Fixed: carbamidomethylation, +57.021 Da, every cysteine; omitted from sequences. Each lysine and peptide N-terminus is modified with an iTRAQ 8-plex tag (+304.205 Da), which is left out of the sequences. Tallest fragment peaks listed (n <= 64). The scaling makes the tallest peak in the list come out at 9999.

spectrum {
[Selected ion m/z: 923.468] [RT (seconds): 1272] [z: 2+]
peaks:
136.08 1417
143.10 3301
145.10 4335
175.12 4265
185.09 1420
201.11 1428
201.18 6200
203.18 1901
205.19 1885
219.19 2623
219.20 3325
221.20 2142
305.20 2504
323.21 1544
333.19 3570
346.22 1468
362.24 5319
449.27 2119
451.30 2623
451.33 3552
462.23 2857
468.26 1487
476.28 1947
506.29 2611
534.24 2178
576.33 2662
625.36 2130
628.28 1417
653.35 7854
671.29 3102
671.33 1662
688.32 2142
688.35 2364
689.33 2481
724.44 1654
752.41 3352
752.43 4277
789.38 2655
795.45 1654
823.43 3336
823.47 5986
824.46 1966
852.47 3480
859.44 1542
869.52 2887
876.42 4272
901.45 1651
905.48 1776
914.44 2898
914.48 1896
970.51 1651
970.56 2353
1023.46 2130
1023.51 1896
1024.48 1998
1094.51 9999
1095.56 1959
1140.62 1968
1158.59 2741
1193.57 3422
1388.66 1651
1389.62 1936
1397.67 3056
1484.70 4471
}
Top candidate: GSGFVAFSTPEEASR (very strong)
PTMs: only the fixed ones
Chemical formula: C74[13C]7H124N21[15N]O27
Calculated mass: 1844.9211 Da
Bond coverage: 12 of 14
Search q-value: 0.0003
Measured neutral mass: 1844.921 Da
Order taken from the database: P10-E11, A13-S14
Assignments: 1094.51 y10+; 653.35 b4+; 823.47 b6+; 362.24 b1+; 1484.70 y14+; 752.43 b5+; 876.42 y8+; 175.12 y1+; 333.19 y3+; 1193.57 y11+; 671.29 y6-NH3+; 1397.67 y13+; 462.23 y4+; 1158.59 b9+; 789.38 y7+; 506.29 b3+; 688.32 y6+; 1023.46 y9+; 449.27 b2+; 914.48 p-H2O++; 724.44 a5+; 970.51 b7+

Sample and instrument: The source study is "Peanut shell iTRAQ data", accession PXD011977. Species: Arachis hypogaea. Experimental condition: run type: fraction series; material: shell; extract: high-pH reversed-phase peptide fraction; itraq channels: mixed treatment conditions. Digestion: trypsin. Mass spectrometer used: TripleTOF 5600.